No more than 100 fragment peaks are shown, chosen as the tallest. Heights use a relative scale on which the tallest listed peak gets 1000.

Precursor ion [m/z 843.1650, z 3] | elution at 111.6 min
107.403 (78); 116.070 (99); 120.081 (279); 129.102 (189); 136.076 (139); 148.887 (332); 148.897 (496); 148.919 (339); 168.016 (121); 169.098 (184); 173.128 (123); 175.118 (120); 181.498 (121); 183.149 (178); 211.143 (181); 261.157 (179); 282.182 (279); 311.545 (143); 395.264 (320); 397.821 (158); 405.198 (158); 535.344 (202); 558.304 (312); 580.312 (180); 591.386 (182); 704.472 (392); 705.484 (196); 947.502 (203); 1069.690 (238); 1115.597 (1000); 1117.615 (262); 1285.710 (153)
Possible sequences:
- LPAIPVLPLATVGGLPASQTLIEEK (0.90)
Elemental formula: C117H199N27O34 | Theoretical neutral mass: 2526.4673 Da | Bonds covered: 9 of 24 | Taxon: Toxoplasma gondii | Neutral mass: 2526.473 Da
Annotated peaks: 129.102 = y1-H2O, 169.098 = PA internal, 183.149 = a2, 211.143 = b2, 282.182 = b3, 395.264 = b4, 405.198 = y3, 558.304 = y10 2+, 591.386 = b6, 704.472 = b7, 947.502 = y8, 1115.597 = y10, 1285.710 = y12

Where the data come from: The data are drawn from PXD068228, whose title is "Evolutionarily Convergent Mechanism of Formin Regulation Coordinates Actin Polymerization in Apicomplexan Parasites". The sample derives from Toxoplasma gondii ME49. The sample: strain: ME49; extract: in-gel tryptic digest. Digested with trypsin. Instrument | Orbitrap Eclipse.